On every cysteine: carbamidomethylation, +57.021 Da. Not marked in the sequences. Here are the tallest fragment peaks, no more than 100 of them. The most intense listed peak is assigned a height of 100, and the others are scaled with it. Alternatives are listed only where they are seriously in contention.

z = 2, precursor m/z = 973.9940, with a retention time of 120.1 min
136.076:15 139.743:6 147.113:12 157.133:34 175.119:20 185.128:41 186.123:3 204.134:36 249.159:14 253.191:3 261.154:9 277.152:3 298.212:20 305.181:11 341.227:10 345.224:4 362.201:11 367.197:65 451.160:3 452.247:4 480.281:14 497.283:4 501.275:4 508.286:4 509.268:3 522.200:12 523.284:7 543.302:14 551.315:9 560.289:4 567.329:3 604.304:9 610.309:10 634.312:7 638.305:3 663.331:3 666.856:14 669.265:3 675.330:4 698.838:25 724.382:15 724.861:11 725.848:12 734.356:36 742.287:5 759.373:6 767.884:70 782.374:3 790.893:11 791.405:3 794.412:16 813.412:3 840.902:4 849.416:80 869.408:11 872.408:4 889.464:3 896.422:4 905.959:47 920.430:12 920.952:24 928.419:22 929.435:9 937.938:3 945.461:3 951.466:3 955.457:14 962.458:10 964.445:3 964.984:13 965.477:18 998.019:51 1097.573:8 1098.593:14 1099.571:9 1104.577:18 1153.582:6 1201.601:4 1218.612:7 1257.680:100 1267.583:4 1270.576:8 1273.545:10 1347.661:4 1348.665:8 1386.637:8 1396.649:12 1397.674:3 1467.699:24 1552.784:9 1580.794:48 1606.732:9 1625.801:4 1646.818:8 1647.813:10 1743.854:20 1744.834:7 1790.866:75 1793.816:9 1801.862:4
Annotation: {"367.197": "y3", "1580.794": "b14", "185.128": "b2", "734.356": "b13++", "204.134": "y2", "157.133": "a2", "698.838": "b12++", "1467.699": "b13", "1743.854": "b15", "965.477": "prec-NH3++", "794.412": "y7", "136.076": "Y immonium", "480.281": "y4", "964.984": "prec-H2O++", "147.113": "y1", "1396.649": "b12", "725.848": "b13-NH3++", "790.893": "b14++", "341.227": "b3", "551.315": "y5", "1606.732": "y14", "1552.784": "a14", "634.312": "b11++", "1744.834": "y15-H2O", "1153.582": "b10", "1267.583": "y11", "663.331": "y6-NH3", "782.374": "b14-NH3++", "567.329": "b5", "186.123": "y2-H2O"}
ID: LARPELSQEENEAIYGK, 99%
Chemical formula: C84H135N23O30; Theoretical neutral mass: 1945.9745 Da; Backbone bonds with an ion: 11 of 16; Order not fixed by the main ion series: L1-A2, P4-E5, S7-E10

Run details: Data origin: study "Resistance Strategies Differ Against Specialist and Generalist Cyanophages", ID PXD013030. Sample conditions: organism: Synechococcus; treatment: cyanophage infection. Protein cleavage by trypsin. Mass spectrometer: Q Exactive. Fragmentation method: HCD.